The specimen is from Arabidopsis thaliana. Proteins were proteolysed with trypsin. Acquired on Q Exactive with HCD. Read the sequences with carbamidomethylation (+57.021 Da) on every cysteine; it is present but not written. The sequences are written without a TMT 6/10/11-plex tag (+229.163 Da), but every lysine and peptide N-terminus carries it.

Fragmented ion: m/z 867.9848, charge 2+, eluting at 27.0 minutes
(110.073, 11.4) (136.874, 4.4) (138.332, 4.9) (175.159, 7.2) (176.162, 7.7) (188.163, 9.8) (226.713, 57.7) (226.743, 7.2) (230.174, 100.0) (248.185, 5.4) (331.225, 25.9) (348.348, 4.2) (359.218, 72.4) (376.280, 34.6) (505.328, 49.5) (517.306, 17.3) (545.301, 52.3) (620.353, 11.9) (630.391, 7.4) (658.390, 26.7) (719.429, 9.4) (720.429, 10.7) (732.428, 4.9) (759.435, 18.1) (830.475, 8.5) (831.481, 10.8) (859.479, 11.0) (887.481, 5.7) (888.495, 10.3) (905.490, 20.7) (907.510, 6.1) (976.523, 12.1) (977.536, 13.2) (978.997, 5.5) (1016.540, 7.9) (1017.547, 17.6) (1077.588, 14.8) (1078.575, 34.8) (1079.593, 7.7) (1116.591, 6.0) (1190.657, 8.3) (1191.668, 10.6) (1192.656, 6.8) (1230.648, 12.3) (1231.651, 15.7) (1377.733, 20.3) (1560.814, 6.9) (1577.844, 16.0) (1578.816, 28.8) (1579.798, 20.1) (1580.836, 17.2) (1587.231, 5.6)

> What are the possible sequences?
EWITAGEVDEK [near certain]

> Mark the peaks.
  230.174 intact tag
  331.225 a_1
  359.218 b_1
  376.280 y_1
  505.328 y_2
  517.306 a_2
  545.301 b_2
  620.353 y_3
  630.391 a_3
  658.390 b_3
  719.429 y_4
  759.435 b_4
  830.475 b_5
  859.479 parent-NH3++
  887.481 b_6
  905.490 y_6
  976.523 y_7
  977.536 y_7 isotope
  1016.540 b_7
  1077.588 y_8
  1190.657 y_9
  1191.668 y_9 isotope
  1192.656 y_9 2nd isotope
  1230.648 b_9
  1231.651 b_9 isotope